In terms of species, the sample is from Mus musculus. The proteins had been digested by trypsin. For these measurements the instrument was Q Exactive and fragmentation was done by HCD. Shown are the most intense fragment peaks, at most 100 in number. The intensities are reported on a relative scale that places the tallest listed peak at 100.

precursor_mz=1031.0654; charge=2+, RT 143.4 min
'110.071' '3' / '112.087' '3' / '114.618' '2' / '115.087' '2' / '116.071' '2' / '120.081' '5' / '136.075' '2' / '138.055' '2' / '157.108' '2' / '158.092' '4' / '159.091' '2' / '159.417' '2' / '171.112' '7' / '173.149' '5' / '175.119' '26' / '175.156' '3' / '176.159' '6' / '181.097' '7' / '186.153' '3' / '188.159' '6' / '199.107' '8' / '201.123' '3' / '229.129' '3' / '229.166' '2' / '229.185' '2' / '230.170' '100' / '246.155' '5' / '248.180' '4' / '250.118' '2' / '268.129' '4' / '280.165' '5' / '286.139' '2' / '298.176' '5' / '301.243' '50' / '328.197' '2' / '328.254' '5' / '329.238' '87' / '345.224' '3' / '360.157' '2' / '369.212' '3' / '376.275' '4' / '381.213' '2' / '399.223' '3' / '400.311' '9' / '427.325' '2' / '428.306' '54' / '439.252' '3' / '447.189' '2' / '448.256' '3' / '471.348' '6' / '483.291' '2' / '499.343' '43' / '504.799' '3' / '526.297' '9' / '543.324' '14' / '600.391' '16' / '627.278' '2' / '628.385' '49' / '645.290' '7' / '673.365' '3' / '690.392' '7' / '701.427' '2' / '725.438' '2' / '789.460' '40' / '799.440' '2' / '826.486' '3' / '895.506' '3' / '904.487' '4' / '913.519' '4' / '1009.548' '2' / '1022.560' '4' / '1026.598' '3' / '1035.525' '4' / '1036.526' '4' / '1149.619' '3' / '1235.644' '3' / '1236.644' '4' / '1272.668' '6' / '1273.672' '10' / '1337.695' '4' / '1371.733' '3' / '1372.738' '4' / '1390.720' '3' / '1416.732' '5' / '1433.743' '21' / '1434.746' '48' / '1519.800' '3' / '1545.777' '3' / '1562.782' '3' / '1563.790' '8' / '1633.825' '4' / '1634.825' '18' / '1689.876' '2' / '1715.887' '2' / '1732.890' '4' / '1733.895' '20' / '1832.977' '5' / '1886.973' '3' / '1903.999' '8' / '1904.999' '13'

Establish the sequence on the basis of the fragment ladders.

The precursor appears at m/z 1031.0654 with charge 2+; its neutral mass is 2060.116 Da.

Starting from water plus a proton (19.018), the y series reads from the C-terminus:
y1 175.119: +156.101 = R
y2 246.155: +71.036 = A
y3 345.224: +99.069 = V
y5 543.324: +198.100 = a mass that would fit P + T
y6 690.392: +147.068 = F
y7 789.460: +99.068 = V
y8 904.487: +115.027 = D
y9 1035.525: +131.038 = M
y11 1235.644: +200.119 = a mass that would fit L/I + S, or T + V
y13 1433.743: +198.099 = a mass that would fit P + T
y14 1562.782: +129.039 = E
y15 1633.825: +71.043 = A
y16 1732.890: +99.065 = V
From the last y ion up to MH+: 328.23 = V with the terminal +229.16

b ladder, read from the N-terminal end, beginning with a proton (1.007):
b1 329.238: +328.231 = V with the terminal +229.16
b2 428.306: +99.068 = V
b3 499.343: +71.037 = A
b4 628.385: +129.042 = E
b5 725.438: +97.053 = P
b6 826.486: +101.048 = T
b7 913.519: +87.033 = S
b8 1026.598: +113.079 = L/I
b10 1272.668: +246.070 = a mass that would fit D + M
b11 1371.733: +99.065 = V

Combined: (tmt)-VVAEPTSLMDVF<198.100>VAR. These steps give only the mass of each gap. L stands for leucine or isoleucine, which have the same mass.

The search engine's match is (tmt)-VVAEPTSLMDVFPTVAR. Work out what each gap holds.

198.100 = PT (calculated 198.100)
Calculated mass 2060.118 Da; observed 2060.116 Da.

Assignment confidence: high
Ions assigned: 112.087 -> Imm-R-NH3, 120.081 -> Imm-F, 157.108 -> y1-H2O, 158.092 -> y1-NH3, 171.112 -> int(VA), 175.119 -> y1, 181.097 -> int(PT-H2O), 199.107 -> int(PT), 201.123 -> int(SL), 229.129 -> y2-NH3, 230.170 -> tag ion, 246.155 -> y2, 268.129 -> int(PTS-H2O), 280.165 -> int(PTV-H2O), 286.139 -> int(PTS), 298.176 -> int(PTV), 301.243 -> a1, 328.197 -> y3-NH3, 329.238 -> b1, 345.224 -> y3, 360.157 -> int(LMD), 369.212 -> int(PTVA), 399.223 -> int(PTSL), 400.311 -> a2, 428.306 -> b2, 447.189 -> int(SLMD), 471.348 -> a3, 499.343 -> b3, 526.297 -> y5-NH3, 543.324 -> y5, 600.391 -> a4, 628.385 -> b4, 645.290 -> int(PTSLMD), 673.365 -> y6-NH3, 690.392 -> y6, 725.438 -> b5, 789.460 -> y7, 826.486 -> b6, 895.506 -> b7-H2O, 904.487 -> y8, 913.519 -> b7, 1022.560 -> precursor-NH3²⁺, 1026.598 -> b8, 1035.525 -> y9, 1036.526 -> y9 iso1, 1235.644 -> y11, 1236.644 -> y11 iso1, 1272.668 -> b10, 1273.672 -> b10 iso1, 1371.733 -> b11, 1372.738 -> b11 iso1, 1433.743 -> y13, 1562.782 -> y14, 1633.825 -> y15, 1732.890 -> y16